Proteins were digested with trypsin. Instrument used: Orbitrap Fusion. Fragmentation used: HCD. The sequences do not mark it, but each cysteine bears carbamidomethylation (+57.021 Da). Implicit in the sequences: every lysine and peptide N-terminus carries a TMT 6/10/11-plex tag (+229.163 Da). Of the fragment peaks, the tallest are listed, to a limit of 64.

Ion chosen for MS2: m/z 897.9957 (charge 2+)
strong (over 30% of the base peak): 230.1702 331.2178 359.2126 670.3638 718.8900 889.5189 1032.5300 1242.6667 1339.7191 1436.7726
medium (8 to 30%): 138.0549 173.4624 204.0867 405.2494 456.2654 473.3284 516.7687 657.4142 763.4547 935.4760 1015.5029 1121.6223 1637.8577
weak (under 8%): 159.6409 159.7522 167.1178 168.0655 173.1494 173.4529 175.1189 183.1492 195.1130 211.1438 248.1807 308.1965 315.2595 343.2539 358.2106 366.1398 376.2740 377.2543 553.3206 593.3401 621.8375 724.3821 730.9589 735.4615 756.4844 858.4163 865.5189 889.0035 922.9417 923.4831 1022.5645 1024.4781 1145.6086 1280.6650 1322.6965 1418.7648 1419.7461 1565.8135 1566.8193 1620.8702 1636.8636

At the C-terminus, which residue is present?
R, that is, arginine.

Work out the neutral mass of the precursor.
1793.977 Da, i.e. (m/z − 1.00728) × 2.

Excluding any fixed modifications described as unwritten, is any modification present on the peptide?
No, none to report.

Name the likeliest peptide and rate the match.
EPPPLPPNMTFGIR
ID confidence: 0.99

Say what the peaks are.
int(PP-CO) 167.1178 | y1 175.1189 | int(PL-CO) 183.1492 | int(PP) 195.1130 | int(PL) 211.1438 | cleaved tag 230.1702 | int(PPL) 308.1965 | a1 331.2178 | b1 359.2126 | int(PPPL) 405.2494 | b2 456.2654 | y9(2+) 516.7687 | b3 553.3206 | y5 593.3401 | y11(2+) 621.8375 | y12(2+) 670.3638 | y13(2+) 718.8900 | y6 724.3821 | a5 735.4615 | b5 763.4547 | y8 935.4760 | y9-NH3 1015.5029 | y9 1032.5300 | y10 1145.6086 | y11 1242.6667 | y12-NH3 1322.6965 | y12 1339.7191 | y13-H2O 1418.7648 | y13-NH3 1419.7461 | y13 1436.7726 | b13 1620.8702

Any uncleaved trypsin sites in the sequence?
Missed sites: 0.